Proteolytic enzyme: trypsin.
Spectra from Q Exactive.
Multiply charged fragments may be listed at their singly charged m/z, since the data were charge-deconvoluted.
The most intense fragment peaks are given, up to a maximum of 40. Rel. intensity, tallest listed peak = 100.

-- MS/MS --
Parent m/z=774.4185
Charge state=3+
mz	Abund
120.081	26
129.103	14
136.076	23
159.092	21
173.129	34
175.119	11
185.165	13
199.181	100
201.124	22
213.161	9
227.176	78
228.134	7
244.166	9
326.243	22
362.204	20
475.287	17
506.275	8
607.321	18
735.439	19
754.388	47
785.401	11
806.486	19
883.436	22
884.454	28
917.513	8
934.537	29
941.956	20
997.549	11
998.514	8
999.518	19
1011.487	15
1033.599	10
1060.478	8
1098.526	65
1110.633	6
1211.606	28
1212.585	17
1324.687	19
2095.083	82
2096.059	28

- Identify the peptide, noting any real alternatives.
  IIVLDEADKLLSQEFTSLMR
Estimated confidence: very strong
Other candidates: none

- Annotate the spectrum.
  175.119: y1 | 506.275: y4 | 607.321: y5 | 754.388: y6 | 883.436: y7 | 1011.487: y8 | 1098.526: y9 | 1211.606: y10 | 1324.687: y11 | 884.454: y15 2+ | 941.956: y16 2+ | 998.514: y17 2+ | 2095.083: y18 | 227.176: b2 | 326.243: b3 | 997.549: b9 | 1110.633: b10 | 199.181: a2 | 173.129: internal-LS-CO | 185.165: internal-IV-CO | 201.124: internal-LS | 213.161: internal-IV | 120.081: Imm-F

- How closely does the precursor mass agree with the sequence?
  Theoretical m/z 774.4189; mass error -0.5 ppm.

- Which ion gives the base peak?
  m/z 199.181 corresponds to a2, i.e. the first 2 residues (II), charge 1+, minus CO.